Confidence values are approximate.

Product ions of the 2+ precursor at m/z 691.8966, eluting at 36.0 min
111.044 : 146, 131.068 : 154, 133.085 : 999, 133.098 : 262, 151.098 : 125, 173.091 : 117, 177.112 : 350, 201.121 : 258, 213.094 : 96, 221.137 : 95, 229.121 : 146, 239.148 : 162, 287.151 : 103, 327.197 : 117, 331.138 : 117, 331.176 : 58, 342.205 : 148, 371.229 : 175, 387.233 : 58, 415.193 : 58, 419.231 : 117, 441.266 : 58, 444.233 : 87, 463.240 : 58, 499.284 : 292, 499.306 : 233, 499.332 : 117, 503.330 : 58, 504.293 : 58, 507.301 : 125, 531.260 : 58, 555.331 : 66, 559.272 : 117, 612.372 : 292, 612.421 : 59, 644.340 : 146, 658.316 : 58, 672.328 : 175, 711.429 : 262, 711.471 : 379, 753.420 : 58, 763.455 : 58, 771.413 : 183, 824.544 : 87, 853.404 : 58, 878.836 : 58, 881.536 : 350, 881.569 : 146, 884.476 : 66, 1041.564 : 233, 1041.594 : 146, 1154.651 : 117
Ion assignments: y6 (711.47); y5 (612.37); a2 (201.12); y4 (499.31); b7 (771.41); b6 (672.33); b3 (342.21); b2 (229.12); a6 (644.34); y8 (881.57); y9 (1041.59); b5 (559.27); y10 (1154.65); LLC[+57.0215]G internal (444.23); y7 (824.54); b8 (884.48); y8++ (441.27); a5 (531.26); b7-H2O (753.42)
Sequence: DLLC[+57.0215]GLVIPNIR - 99%
Formula: C61H107N17O17S
Calculated mass: 1381.7752 Da
Precursor error: +2.5 ppm
Explained intensity: 36%
Residues whose order the peaks leave open: D1-L2, P9-R12

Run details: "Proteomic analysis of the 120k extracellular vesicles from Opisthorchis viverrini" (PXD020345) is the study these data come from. Biological source: Opisthorchis viverrini. Sample details: material: 120k extracellular vesicles from adult worm excretory/secretory products; medium: RPMI 1640 with 1% glucose; extract: intravesicular cargo proteins (sonication release); fraction: gel slice 4. Digested with trypsin. Spectra from TripleTOF 6600.